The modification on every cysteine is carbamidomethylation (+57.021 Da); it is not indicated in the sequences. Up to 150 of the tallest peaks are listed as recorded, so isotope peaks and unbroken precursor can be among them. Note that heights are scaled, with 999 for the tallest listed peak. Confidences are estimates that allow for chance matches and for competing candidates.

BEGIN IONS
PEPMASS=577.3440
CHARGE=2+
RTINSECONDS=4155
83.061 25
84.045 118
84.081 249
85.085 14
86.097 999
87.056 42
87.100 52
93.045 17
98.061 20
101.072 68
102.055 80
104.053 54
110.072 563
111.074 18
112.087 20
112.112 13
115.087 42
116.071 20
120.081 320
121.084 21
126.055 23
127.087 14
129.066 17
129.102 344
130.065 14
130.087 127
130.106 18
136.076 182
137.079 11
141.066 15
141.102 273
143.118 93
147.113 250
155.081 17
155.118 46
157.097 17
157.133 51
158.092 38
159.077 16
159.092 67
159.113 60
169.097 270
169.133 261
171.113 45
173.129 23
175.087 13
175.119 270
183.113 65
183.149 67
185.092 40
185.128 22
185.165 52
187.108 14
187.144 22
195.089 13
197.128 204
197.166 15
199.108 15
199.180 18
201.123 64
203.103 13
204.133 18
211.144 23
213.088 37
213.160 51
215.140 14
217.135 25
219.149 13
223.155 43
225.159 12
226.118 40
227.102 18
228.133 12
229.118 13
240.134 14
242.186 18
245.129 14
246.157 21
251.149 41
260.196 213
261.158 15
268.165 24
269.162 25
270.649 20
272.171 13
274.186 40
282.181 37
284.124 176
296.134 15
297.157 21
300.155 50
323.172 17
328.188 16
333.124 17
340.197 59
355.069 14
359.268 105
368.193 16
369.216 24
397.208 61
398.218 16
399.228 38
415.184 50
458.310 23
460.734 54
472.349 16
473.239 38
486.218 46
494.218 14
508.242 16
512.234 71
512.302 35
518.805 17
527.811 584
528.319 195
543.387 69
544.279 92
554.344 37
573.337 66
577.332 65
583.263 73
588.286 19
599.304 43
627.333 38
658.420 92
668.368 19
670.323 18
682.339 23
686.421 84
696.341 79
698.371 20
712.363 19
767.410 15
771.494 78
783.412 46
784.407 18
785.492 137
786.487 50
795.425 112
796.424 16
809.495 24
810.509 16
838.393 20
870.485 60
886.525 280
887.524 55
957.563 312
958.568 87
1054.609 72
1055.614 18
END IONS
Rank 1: VPADLDAIVLK
ID confidence: 99%
Also possible: n/a
Modified residues: none | Molecular formula: C53H92N12O16 | Theoretical neutral mass: 1152.6754 Da | Precursor error: -1.7 ppm | Explained intensity: 47% | Backbone bonds with an ion: 10 of 10 | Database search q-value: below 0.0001 | Taxon: Myxococcus xanthus | Order not shown by the fragments: none
Peak assignments: imm(K-17) 84.081; imm(K-17) iso1 85.085; imm(L/I) 86.097; imm(L/I) iso1 87.100; y1-18 129.102; y1-17 130.087; y1-18 iso1 130.106; y1 147.113; a2 169.133; b2 197.128; y2-18 242.186; y2 260.196; b3 268.165; internal PAD 284.124; internal ADL 300.155; y3 359.268; internal PADL 397.208; internal ADLD 415.184; y4 472.349; internal PADLD 512.234; y10-18(2+) 518.805; y10(2+) 527.811; y5 543.387; y6 658.420; b7 682.339; y7 771.494; b8 795.425; b8 iso1 796.424; y8 886.525; y8 iso1 887.524; y9 957.563; y9 iso1 958.568; y10 1054.609; y10 iso1 1055.614

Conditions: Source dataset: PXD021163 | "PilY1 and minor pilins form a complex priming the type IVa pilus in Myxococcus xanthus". The sample is from Myxococcus xanthus DK 1622. Sample details: strain: DK1622 derivative. Digestion enzyme: trypsin. For these measurements the instrument was Q Exactive.